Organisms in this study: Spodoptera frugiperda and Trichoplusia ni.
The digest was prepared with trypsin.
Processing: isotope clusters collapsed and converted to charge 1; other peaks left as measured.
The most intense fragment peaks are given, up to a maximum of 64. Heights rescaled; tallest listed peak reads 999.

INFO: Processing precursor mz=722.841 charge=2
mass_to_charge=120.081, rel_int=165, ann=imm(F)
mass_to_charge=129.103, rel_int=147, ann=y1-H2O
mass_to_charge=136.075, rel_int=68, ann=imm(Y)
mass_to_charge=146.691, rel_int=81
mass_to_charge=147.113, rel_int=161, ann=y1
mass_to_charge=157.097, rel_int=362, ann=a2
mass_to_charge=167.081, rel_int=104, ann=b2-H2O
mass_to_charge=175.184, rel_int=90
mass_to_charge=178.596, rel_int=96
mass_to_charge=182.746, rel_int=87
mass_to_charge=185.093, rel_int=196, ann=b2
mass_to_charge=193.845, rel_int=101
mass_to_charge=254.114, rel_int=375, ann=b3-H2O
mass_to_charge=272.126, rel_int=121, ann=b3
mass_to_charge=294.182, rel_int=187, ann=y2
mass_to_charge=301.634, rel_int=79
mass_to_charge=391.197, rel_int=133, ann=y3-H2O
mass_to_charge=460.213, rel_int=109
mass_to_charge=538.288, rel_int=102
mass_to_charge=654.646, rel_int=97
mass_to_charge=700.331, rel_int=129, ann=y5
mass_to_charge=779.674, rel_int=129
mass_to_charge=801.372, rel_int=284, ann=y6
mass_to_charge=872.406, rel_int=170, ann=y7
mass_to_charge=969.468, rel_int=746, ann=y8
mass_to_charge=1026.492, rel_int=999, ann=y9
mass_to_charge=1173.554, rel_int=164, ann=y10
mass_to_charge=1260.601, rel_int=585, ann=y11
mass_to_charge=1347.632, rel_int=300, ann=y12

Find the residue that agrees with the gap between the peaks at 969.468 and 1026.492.
The residue mass of glycine (G) is 57.021, which matches the gap of 57.024.

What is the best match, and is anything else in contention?
PSSFGPATYQDFK
Assignment confidence: 0.99
Lower-ranked matches: none in contention